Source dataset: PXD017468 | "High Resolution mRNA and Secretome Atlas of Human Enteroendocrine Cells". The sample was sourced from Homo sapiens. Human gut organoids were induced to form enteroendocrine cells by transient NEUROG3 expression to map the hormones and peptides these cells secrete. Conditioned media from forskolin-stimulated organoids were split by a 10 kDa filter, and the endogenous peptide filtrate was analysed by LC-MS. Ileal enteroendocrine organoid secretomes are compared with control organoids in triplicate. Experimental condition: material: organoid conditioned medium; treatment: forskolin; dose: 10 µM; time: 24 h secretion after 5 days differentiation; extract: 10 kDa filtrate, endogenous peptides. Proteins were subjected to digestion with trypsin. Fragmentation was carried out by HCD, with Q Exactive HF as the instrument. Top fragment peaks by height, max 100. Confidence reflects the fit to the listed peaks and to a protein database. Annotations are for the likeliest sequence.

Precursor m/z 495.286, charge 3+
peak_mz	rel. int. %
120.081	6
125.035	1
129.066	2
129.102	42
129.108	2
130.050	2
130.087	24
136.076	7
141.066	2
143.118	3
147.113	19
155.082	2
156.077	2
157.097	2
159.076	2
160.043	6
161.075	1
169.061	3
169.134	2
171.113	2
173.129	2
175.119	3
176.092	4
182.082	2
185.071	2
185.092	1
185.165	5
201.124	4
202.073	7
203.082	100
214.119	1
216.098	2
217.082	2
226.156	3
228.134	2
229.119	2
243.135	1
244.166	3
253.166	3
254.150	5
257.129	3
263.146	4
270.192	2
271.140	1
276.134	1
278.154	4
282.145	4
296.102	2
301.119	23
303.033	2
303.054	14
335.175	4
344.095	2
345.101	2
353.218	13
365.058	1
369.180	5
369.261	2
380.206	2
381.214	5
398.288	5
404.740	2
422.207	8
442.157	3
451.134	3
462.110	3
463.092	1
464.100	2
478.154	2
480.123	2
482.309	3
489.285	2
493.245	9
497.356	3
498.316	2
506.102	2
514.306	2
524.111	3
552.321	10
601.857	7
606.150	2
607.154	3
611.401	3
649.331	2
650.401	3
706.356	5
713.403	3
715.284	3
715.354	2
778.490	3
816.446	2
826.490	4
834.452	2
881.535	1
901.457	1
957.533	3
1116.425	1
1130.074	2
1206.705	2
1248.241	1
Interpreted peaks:
ion	m/z
y1	147.113
y2	278.154
y3	335.175
y4	422.207
y5	493.245
y7	649.331
y8	706.356
y9	834.452
y11++	552.321
y12++	601.857
b2	169.061
b3	282.145
b4	381.214
b6	650.401
b7	778.490
b13	1206.705
y1-H2O	129.102
y1-NH3	130.087
y9-H2O	816.446
a2	141.066
a3	254.150
a4	353.218
precursor-H2O+++	489.285
internal-GGV	214.119
internal-ASG	216.098
internal-GVA	228.134
internal-VIR	369.261
internal-IRK	398.288
internal-VIRK	497.356
Sequence: (pyro)-QGLVIRKGGVASGMK
How sure: 0.99
Competing matches: none
PTMs: cyclisation to pyroglutamate on the N-terminus
Molecular formula: C64H114N20O18S
Calculated mass: 1482.8341 Da
Share of listed intensity explained: 39%
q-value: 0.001
From protein: Villin-1 (VIL1, P09327)
Protein positions: 113-127
Organism: Homo sapiens